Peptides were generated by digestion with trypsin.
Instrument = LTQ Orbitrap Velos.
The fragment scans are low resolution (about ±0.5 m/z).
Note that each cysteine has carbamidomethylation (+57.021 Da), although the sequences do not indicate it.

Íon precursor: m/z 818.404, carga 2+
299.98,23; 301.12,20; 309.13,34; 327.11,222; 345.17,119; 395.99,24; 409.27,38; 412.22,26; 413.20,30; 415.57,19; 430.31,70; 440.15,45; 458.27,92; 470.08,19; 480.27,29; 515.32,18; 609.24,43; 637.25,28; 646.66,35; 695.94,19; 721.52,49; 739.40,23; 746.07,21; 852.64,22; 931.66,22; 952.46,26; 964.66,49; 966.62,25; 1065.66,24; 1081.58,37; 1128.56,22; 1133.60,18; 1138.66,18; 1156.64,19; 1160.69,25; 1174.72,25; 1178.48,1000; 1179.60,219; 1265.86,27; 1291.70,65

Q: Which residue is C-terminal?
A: Lysine [K].

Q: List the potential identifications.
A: GTWLPEETIEAFDK
Estimated confidence: 99%

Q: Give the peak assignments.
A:
* 409.27 = y3
* 480.27 = y4
* 609.24 = y5
* 412.22 = y7^2+
* 952.46 = y8
* 1081.58 = y9
* 1178.48 = y10
* 1291.70 = y11
* 739.40 = y12^2+
* 345.17 = b3
* 458.27 = b4
* 1156.64 = b10
* 1160.69 = y10-18
* 327.11 = b3-18
* 440.15 = b4-18
* 1138.66 = b10-18
* 430.31 = a4
* 1128.56 = a10
* 1179.60 = y10 M+1

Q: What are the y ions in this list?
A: y3, y4, y5, y7, y8, y9, y10, y11 and y12.

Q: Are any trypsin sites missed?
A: None present.

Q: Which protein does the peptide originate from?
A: Isocitrate dehydrogenase [NADP] (CGC21_37315, A0A504XX17), residues 70 to 83 (not unique: other genes encoding it, 3).